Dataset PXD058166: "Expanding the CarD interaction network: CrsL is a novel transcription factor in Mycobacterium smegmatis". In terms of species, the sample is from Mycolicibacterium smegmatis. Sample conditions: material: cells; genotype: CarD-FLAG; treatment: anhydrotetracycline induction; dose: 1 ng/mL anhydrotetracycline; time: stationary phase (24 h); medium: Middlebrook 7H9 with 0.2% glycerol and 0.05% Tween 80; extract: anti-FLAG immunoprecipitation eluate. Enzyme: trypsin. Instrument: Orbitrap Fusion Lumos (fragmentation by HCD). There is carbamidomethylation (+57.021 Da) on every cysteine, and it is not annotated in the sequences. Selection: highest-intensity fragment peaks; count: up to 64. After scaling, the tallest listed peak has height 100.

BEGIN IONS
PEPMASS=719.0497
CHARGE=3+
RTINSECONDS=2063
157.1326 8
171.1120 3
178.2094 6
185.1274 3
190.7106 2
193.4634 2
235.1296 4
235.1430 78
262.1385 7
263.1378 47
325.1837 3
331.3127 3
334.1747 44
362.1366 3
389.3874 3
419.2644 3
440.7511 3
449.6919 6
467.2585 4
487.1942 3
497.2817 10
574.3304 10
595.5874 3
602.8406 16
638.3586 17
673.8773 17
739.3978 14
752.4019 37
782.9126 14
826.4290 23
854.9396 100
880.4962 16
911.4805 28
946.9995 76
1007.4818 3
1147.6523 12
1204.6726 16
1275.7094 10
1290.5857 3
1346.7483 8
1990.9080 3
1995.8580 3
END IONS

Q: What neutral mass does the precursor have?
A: Evaluating 3 × (m/z − 1.00728) gives 2154.127 Da.

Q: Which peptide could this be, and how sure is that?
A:
* YVALGSSMAAGPGIKPSAPGAPR (almost certain)

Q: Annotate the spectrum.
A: internal-AL-CO (157.1326); internal-VA (171.1120); internal-AL (185.1274); a(2) (235.1430); b(2) (263.1378); internal-GPGI (325.1837); b(3) (334.1747); y(9)(2+) (440.7511); y(5) (497.2817); y(12)(2+) (574.3304); y(13)(2+) (602.8406); y(14)(2+) (638.3586); y(15)(2+) (673.8773); y(16)(2+) (739.3978); y(8) (752.4019); y(17)(2+) (782.9126); y(18)(2+) (826.4290); y(19)(2+) (854.9396); y(9) (880.4962); y(20)(2+) (911.4805); y(21)(2+) (946.9995); y(12) (1147.6523); y(13) (1204.6726); y(14) (1275.7094); y(15) (1346.7483)

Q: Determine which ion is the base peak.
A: mz=854.9396; ion=y(19)(2+); description=the last 19 residues (GSSMAAGPGIKPSAPGAPR), charge 2+